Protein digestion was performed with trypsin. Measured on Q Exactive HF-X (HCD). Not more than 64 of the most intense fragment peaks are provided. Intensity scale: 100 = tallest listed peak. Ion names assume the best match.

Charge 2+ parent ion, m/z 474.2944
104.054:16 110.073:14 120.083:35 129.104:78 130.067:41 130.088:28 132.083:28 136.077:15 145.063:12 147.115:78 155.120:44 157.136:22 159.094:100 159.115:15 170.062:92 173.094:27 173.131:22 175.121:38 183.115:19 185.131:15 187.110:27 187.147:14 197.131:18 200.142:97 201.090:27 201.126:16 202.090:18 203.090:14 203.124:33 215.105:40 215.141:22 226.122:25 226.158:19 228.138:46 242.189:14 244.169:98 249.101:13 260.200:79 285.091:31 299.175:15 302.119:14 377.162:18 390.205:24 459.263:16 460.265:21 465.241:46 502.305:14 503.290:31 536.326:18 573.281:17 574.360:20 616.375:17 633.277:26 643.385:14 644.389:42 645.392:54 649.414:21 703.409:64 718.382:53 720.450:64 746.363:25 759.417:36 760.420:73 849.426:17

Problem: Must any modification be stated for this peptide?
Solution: None.

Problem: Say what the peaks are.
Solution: y1 147.12, y4 536.33, y5 649.41, y6 720.45, b2 228.14, b3 299.18, y1-18 129.10, y1-17 130.09, a2 200.14, Imm-F 120.08

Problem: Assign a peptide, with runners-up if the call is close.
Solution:
1. NLAIFNKK, probability 95%

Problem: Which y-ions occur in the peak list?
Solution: y1, y4, y5 and y6.